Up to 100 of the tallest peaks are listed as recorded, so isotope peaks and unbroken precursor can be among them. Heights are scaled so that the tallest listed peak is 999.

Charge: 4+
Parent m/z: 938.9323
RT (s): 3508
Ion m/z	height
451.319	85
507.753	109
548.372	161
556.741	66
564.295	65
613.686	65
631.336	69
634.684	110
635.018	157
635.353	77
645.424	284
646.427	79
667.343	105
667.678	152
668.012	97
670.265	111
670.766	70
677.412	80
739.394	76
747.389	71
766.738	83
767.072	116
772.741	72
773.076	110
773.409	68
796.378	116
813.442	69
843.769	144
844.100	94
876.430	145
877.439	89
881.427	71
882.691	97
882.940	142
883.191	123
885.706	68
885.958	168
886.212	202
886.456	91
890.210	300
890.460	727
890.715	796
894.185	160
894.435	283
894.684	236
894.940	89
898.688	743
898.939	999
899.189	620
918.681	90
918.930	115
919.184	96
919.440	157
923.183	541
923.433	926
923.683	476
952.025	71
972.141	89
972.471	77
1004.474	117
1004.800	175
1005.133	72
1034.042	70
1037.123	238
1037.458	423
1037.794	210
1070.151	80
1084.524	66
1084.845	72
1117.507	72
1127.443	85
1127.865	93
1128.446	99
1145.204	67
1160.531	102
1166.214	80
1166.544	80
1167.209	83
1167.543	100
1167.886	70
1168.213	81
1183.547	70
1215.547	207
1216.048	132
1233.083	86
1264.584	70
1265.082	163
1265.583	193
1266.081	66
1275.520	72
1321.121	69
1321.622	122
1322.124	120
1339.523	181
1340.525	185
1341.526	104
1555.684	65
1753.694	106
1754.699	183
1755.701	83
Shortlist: {"[TMTpro]-S[Phospho]QEM[Oxidation]VHLVNK[TMTpro]EPSETPDQC[Carbamidomethyl]M[Oxidation]TADETR": "fairly confident"}
PTMs: a TMTpro tag on the N-terminus, phosphorylation on S1, oxidation on M4, a TMTpro tag on K10, carbamidomethylation on C19 and oxidation on M20
Elemental formula: C138[13C]14H249N38[15N]4O59PS3
Error: -0.7 ppm
Intensity explained: 17%
Cleavages seen: 5 of 25
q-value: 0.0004
Protein match: CD44 antigen (Cd44, P15379)
Organism: Mus musculus
Observed mass: 3751.700 Da
Fragment matches: 1127.443 is y9, 1339.523 is y11, 670.265 is y11(2+), 1753.694 is y15, 1264.584 is y19(2+), 1321.121 is y20(2+), 556.741 is b6(2+), 667.343 is b11(3+), 1275.520 is y11-CH4SO, 631.336 is b3-H3PO4, 507.753 is b6-H3PO4(2+), 564.295 is b7-H3PO4(2+), 667.678 is b11(3+)+i, 668.012 is b11(3+)+2i, 670.766 is y11(2+)+i, 1128.446 is y9+i, 1265.082 is y19(2+)+i, 1265.583 is y19(2+)+2i, 1266.081 is y19(2+)+3i, 1321.622 is y20(2+)+i, 1322.124 is y20(2+)+2i, 1340.525 is y11+i, 1341.526 is y11+2i, 1754.699 is y15+i, 1755.701 is y15+2i

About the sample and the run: Derived from Mus musculus. Experimental condition: material: bone marrow-derived macrophages. Peptides were produced with trypsin as the protease. Fragmentation by CID; spectra measured on Orbitrap Eclipse.